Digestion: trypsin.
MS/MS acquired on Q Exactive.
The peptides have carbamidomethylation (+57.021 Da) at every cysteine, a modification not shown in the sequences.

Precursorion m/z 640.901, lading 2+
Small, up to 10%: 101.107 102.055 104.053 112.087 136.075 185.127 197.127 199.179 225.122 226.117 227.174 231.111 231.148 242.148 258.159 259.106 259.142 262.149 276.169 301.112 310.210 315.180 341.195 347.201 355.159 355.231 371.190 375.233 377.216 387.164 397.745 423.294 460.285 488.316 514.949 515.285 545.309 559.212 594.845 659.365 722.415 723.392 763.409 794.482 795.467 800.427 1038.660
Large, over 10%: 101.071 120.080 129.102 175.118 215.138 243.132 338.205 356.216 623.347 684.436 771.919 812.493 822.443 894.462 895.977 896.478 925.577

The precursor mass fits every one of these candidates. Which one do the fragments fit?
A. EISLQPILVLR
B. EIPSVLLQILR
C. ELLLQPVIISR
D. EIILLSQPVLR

C fits best.

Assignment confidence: near certain, 99%
What each peak is: 175.12 y1; 262.15 y2; 375.23 y3; 488.32 y4; 684.44 y6; 812.49 y7; 925.58 y8; 1038.66 y9; 243.13 b2; 356.22 b3; 794.48 y7-H2O; 795.47 y7-NH3; 397.75 y7-H2O^2; 225.12 b2-H2O; 338.21 b3-H2O; 102.06 a1; 215.14 a2; 197.13 int(PV); 199.18 int(LL-CO); 226.12 int(QP); 227.17 int(LL); 242.15 int(LQ); 310.21 int(PVI); 355.23 int(LLQ); 423.29 int(PVII); 101.07 imm(Q); 112.09 imm(R-NH3)